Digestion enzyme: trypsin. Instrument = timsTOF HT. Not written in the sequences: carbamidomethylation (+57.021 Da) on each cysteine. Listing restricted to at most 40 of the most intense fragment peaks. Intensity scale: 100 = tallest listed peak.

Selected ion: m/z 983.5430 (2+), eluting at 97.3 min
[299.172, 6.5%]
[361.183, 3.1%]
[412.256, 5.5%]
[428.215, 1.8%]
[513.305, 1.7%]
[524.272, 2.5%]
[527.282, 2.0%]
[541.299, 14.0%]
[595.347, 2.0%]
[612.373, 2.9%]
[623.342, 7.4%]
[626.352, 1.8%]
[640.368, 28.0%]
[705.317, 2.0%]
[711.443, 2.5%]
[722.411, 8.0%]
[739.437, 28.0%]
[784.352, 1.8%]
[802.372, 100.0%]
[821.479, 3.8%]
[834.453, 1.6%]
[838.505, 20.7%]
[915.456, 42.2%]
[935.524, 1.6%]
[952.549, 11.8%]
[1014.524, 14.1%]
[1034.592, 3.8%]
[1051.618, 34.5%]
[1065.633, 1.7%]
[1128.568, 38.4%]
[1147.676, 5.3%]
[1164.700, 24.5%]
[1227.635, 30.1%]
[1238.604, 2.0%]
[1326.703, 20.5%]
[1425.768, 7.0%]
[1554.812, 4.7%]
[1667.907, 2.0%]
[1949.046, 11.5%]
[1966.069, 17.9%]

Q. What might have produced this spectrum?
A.
1. ANILEVVVNVIPNTEGER (99%)

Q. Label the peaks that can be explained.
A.
y7+: 802.372
y8+: 915.456
y10+: 1128.568
b10+: 1051.618
y11+: 1227.635
b7+: 739.437
b6+: 640.368
b11+: 1164.700
b8+: 838.505
y12+: 1326.703
parent+: 1966.069
y9+: 1014.524
b5+: 541.299
b9+: 952.549
b7-NH3+: 722.411
b6-NH3+: 623.342
y13+: 1425.768
b3+: 299.172
b4+: 412.256
b11-NH3+: 1147.676
y14+: 1554.812
b8-NH3+: 821.479
b10-NH3+: 1034.592
y3+: 361.183
a6+: 612.373
b5-NH3+: 524.272
a7+: 711.443
y15+: 1667.907
y6+: 705.317
y7-H2O+: 784.352
a5+: 513.305
y15++: 834.453
b9-NH3+: 935.524

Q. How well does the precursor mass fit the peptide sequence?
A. The error is +9.3 ppm relative to the theoretical m/z of 983.5338.

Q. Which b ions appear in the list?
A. b3, b4, b5, b6, b7, b8, b9, b10 and b11.

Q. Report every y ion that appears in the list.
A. y3, y6, y7, y8, y9, y10, y11, y12, y13, y14 and y15.